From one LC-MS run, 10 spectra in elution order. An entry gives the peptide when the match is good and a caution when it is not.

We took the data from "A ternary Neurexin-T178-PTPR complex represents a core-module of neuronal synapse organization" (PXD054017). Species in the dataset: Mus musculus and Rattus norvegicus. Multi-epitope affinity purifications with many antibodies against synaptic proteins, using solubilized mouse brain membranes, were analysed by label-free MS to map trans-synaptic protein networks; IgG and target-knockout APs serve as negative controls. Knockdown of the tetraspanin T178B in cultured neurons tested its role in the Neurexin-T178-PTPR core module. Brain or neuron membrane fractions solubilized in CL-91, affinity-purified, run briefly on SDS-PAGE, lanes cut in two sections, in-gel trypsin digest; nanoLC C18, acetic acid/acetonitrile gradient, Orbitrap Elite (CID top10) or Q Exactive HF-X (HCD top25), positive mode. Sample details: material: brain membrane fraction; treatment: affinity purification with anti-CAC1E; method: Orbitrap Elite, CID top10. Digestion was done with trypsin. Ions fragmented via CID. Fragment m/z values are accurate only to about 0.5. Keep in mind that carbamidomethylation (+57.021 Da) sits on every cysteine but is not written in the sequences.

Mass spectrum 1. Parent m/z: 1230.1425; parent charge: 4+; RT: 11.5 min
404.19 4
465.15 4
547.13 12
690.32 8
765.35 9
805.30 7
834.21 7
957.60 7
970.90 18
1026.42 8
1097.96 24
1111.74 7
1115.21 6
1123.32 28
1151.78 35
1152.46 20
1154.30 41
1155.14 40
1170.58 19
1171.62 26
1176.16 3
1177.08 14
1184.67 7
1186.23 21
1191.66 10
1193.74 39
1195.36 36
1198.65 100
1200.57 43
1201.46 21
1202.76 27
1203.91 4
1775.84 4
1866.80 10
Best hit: no peptide assigned
Neutral mass: 4916.541 Da

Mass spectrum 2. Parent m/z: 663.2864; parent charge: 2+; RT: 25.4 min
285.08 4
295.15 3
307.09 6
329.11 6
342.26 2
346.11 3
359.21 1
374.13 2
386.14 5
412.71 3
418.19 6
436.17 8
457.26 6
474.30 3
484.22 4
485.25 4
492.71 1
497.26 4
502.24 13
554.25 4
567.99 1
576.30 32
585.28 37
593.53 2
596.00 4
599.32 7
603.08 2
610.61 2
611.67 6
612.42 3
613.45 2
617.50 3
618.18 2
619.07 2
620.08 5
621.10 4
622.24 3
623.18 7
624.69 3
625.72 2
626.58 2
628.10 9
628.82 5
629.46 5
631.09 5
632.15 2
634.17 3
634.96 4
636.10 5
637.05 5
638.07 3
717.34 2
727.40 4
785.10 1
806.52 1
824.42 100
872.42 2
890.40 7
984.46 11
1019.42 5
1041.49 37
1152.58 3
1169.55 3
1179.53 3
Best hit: no reliable match
Neutral mass: 1324.558 Da

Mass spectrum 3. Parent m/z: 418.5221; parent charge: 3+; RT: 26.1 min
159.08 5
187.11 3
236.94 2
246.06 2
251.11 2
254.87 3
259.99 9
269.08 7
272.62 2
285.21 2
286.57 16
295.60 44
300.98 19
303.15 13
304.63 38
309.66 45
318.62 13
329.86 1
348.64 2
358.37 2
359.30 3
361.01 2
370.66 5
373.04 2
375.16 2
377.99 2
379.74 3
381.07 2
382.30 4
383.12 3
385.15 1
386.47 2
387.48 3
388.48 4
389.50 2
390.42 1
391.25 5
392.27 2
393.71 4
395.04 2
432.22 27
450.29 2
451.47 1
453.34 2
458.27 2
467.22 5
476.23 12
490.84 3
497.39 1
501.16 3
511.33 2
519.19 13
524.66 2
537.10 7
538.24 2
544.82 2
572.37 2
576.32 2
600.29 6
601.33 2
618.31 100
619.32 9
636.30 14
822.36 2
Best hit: not identified
Neutral mass: 1252.544 Da

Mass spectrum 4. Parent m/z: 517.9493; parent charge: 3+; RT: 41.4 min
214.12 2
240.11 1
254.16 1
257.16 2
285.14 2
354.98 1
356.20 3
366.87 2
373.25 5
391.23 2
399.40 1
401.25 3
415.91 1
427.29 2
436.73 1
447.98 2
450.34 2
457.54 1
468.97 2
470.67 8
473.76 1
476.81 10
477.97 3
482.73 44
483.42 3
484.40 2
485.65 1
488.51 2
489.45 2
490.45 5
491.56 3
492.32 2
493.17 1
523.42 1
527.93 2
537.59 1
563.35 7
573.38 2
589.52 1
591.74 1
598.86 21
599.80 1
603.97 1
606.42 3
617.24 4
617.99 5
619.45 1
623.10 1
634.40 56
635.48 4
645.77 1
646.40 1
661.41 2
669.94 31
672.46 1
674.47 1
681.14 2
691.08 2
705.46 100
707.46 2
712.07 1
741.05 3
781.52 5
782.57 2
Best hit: no confident match
Neutral mass: 1550.826 Da

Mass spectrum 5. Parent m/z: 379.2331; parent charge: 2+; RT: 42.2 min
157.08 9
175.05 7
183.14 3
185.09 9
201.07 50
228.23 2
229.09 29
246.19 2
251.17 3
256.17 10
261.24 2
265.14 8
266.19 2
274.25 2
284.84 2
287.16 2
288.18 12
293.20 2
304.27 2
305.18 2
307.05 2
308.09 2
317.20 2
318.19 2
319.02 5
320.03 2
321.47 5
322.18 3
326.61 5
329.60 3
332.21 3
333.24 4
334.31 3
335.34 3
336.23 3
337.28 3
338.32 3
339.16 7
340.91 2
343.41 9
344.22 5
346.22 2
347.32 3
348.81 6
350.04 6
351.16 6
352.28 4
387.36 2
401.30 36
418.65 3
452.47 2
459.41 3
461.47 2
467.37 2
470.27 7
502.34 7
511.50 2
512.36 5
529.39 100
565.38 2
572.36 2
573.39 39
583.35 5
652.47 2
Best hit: [+42.0106]-AAATLLR
Match confidence: more likely than not
Neutral mass: 756.452 Da
Fragment assignments: {"175.05": "y_1", "288.18": "y_2", "401.30": "y_3", "502.34": "y_4", "573.39": "y_5", "185.09": "b_2", "256.17": "b_3", "470.27": "b_5", "583.35": "b_6", "339.16": "b_4-H2O", "157.08": "a_2 or y_1-H2O"}

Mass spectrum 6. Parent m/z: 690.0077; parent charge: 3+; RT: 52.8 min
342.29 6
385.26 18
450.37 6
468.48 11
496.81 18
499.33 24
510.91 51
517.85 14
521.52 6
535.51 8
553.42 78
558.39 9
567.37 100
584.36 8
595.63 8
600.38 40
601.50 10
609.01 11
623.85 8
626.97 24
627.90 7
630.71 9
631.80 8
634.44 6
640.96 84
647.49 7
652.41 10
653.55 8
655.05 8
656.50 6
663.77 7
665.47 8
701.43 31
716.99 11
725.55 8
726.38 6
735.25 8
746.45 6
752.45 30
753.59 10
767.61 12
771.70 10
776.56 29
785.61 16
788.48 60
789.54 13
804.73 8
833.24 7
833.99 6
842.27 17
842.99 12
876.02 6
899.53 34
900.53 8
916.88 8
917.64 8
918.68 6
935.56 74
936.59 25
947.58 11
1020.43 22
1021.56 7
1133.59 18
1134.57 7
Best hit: AM[+15.9949]VPHSSM[+15.9949]FIFSTTNPIR
Match confidence: almost certain
Modifications: oxidation on M2 and oxidation on M8
Precursor mass error: +4.6 ppm
Neutral mass: 2067.001 Da
Fragment assignments: {"385.26": "y_3", "499.33": "y_4", "600.38": "y_5", "701.43": "y_6", "788.48": "y_7", "935.56": "y_8", "468.48": "y_8++", "876.02": "y_15++", "1020.43": "b_9", "510.91": "b_9++", "1133.59": "b_10", "567.37": "b_10++", "640.96": "b_11++", "785.61": "b_14++", "842.27": "b_15++", "947.58": "b_17++", "558.39": "b_10-H2O++", "776.56": "b_14-H2O++", "601.50": "y_5 M+1", "789.54": "y_7 M+1", "936.59": "y_8 M+1", "1021.56": "b_9 M+1", "1134.57": "b_10 M+1"}

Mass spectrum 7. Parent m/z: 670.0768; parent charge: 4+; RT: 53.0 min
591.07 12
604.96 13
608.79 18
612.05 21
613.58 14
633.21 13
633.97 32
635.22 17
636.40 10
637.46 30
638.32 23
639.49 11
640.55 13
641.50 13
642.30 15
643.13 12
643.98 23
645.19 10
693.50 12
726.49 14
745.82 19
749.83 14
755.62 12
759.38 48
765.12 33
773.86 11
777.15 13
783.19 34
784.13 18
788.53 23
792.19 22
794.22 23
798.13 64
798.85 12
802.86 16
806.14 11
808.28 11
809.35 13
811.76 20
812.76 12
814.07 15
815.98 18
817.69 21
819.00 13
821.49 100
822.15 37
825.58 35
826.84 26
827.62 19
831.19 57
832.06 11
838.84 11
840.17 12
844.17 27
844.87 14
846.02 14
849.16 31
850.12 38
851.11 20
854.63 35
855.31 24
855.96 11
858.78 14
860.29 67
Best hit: not identified
Neutral mass: 2676.278 Da

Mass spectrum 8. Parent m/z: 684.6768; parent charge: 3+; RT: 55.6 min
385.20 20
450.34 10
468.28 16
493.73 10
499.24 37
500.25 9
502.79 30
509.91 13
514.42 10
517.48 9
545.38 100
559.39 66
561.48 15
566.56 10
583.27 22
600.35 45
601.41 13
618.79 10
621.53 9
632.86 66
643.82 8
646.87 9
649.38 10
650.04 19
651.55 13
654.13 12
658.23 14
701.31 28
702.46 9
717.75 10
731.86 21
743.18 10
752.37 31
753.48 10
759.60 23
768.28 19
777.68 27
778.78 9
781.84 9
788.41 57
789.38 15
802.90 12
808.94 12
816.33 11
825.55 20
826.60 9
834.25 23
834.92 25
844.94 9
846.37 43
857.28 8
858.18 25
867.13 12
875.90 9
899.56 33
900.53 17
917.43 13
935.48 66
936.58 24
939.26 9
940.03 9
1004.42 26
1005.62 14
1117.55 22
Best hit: AMVPHSSM[+15.9949]FIFSTTNPIR
Match confidence: about even
Next best: AM[+15.9949]VPHSSMFIFSTTNPIR - less likely
Positional isomers that this scan does not fully resolve.
Neutral mass: 2051.009 Da
Fragment assignments for the leading candidate: {"385.20": "y_3", "499.24": "y_4", "600.35": "y_5", "701.31": "y_6", "788.41": "y_7", "935.48": "y_8", "468.28": "y_8++", "875.90": "y_15++", "857.28": "b_8", "1004.42": "b_9", "502.79": "b_9++", "1117.55": "b_10", "559.39": "b_10++", "632.86": "b_11++", "583.27": "y_5-NH3", "917.43": "y_8-H2O", "825.55": "b_15-H2O++", "500.25": "y_4 M+1", "601.41": "y_5 M+1", "702.46": "y_6 M+1", "789.38": "y_7 M+1", "936.58": "y_8 M+1", "1005.62": "b_9 M+1"}

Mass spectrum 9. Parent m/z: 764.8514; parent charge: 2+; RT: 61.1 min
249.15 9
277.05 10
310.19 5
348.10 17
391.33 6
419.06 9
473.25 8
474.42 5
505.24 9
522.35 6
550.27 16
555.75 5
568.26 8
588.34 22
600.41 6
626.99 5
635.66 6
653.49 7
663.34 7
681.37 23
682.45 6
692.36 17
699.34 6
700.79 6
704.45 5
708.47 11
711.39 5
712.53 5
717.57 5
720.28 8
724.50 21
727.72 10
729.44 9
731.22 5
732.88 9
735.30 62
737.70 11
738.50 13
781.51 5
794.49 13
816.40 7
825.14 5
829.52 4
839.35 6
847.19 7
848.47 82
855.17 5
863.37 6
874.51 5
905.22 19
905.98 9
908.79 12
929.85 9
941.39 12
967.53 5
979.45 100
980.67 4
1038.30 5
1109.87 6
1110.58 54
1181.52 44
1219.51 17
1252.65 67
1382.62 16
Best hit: IYAAMMIM[+15.9949]DYYK
Match confidence: almost certain
Modifications: oxidation on M8
Precursor mass error: +4.6 ppm
Neutral mass: 1527.688 Da
Fragment assignments: {"310.19": "y_2", "473.25": "y_3", "588.34": "y_4", "735.30": "y_5", "848.47": "y_6", "979.45": "y_7", "1110.58": "y_8", "555.75": "y_8++", "1181.52": "y_9", "1252.65": "y_10", "626.99": "y_10++", "708.47": "y_11++", "277.05": "b_2", "348.10": "b_3", "550.27": "b_5", "681.37": "b_6", "794.49": "b_7", "941.39": "b_8", "1219.51": "b_10", "1382.62": "b_11", "699.34": "y_11-H2O++", "663.34": "b_6-H2O", "249.15": "a_2", "391.33": "a_4", "522.35": "a_5", "682.45": "b_6 M+1"}

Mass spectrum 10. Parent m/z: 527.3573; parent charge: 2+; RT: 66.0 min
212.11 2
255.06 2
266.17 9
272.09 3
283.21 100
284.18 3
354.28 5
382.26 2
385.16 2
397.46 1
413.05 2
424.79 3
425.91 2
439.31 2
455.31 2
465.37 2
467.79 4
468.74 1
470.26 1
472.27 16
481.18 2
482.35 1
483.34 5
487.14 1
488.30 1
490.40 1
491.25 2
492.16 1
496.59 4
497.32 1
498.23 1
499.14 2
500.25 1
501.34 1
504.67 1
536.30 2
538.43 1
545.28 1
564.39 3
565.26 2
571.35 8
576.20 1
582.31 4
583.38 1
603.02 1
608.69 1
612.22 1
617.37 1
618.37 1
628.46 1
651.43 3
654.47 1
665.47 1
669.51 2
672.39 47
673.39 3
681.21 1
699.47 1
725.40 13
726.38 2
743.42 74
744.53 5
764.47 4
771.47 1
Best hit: no confident match
Neutral mass: 1052.700 Da